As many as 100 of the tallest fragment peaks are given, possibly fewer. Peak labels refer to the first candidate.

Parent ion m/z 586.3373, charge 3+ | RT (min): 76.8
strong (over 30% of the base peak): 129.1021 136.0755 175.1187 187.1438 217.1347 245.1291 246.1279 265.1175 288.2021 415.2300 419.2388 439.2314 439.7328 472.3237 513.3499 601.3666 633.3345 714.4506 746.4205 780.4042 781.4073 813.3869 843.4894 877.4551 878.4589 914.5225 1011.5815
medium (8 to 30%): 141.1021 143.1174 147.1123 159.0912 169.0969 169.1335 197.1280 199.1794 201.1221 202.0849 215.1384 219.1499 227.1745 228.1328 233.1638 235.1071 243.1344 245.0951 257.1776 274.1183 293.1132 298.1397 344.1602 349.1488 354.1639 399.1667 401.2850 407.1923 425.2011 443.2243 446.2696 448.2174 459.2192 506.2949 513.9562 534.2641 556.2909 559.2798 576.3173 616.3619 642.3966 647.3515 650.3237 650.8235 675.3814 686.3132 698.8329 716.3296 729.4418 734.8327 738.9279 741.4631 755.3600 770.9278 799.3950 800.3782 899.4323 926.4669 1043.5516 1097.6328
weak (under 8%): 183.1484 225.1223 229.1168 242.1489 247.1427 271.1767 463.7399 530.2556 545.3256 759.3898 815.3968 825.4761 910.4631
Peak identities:
y1: 175.1187
y2: 288.2021
y3: 401.2850
y4: 472.3237
y5: 601.3666
y6: 714.4506
y7: 843.4894
y9: 1011.5815
y9^2: 506.2949
b5: 576.3173
b6: 675.3814
b7: 746.4205
b10: 1043.5516
y2-17: 271.1767
internal-PAE: 298.1397
internal-GYQ: 349.1488
internal-GYQV: 448.2174
imm. Y: 136.0755
Peptide call: VKGYQVAPAELEALLR (confidence 0.99)
Modified residues: none; Mass error: +1.0 ppm; Share of listed intensity explained: 29%; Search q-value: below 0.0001; Source protein: Luciferin 4-monooxygenase (A0A7M7IRQ6); Location: 487-502; Organism: Nasonia vitripennis
Further peaks fit a co-eluting peptide: IMLPWDPNGK/2 at m/z 585.80, with y1 147.1123, y4 415.2300, y5 530.2556, y7 813.3869, y8 926.4669

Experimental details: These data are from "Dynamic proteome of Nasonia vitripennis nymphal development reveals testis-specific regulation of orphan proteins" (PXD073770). Derived from Nasonia vitripennis. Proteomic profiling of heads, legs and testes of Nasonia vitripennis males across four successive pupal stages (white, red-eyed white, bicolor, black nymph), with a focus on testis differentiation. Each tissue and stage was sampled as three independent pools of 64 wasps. The digesting enzyme was trypsin. Source instrument: Q Exactive HF.